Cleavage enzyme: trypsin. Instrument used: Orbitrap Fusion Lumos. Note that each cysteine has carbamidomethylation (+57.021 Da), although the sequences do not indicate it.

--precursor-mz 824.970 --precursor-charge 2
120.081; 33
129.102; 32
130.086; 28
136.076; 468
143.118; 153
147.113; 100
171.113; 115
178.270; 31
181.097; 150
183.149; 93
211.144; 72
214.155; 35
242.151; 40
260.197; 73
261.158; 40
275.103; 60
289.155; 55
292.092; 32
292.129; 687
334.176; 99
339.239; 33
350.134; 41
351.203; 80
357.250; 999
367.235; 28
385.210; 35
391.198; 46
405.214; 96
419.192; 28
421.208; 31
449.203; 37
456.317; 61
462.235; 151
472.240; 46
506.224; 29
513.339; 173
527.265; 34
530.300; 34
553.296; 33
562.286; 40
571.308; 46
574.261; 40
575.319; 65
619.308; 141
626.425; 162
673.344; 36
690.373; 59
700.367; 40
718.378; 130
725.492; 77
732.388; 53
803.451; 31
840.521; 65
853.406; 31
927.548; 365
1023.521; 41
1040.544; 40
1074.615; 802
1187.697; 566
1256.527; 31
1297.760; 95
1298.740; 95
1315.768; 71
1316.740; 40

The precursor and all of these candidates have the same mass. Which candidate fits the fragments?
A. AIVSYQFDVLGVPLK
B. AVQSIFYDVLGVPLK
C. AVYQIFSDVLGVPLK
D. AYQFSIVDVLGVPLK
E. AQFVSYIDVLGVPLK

C, AVYQIFSDVLGVPLK. b and y ions matched: 9 for A, 10 for B, 17 for C, 9 for D and 9 for E.

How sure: high
Assignments: 147.113: y1; 260.197: y2; 357.250: y3; 456.317: y4; 513.339: y5; 626.425: y6; 725.492: y7; 840.521: y8; 927.548: y9; 1074.615: y10; 1187.697: y11; 1315.768: y12; 171.113: b2; 334.176: b3; 462.235: b4; 575.319: b5; 1023.521: b9; 129.102: y1-H2O; 130.086: y1-NH3; 339.239: y3-H2O; 1297.760: y12-H2O; 1298.740: y12-NH3; 143.118: a2; 183.149: PL-CO internal; 211.144: PL internal; 214.155: QI-CO internal; 242.151: QI internal; 261.158: IF internal; 292.129: YQ internal; 350.134: FSD internal; 367.235: LGVP internal; 385.210: DVLG internal; 391.198: VYQ internal; 405.214: YQI internal; 449.203: FSDV internal; 120.081: imm(F); 136.076: imm(Y)